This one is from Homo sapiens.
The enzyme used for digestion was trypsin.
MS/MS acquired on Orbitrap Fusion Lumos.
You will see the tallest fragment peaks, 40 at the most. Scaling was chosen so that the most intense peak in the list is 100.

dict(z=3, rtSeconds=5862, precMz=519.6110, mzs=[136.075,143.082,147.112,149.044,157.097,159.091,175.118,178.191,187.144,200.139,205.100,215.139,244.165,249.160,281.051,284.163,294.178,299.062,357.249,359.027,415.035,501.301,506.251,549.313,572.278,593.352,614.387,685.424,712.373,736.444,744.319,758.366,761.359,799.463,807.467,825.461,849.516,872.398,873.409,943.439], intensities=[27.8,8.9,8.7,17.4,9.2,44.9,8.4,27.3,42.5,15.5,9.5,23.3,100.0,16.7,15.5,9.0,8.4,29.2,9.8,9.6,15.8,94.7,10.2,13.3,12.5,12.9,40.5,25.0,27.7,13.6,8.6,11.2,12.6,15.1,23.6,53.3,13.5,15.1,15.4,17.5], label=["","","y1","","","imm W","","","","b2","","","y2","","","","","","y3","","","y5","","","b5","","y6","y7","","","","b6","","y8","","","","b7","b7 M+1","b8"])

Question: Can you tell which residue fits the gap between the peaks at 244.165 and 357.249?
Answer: Observed difference: 113.084. Matching residue: leucine or isoleucine (L/I). Residue mass: 113.084.

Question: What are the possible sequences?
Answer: {"AKWDAWNALGSLPK": "99%"}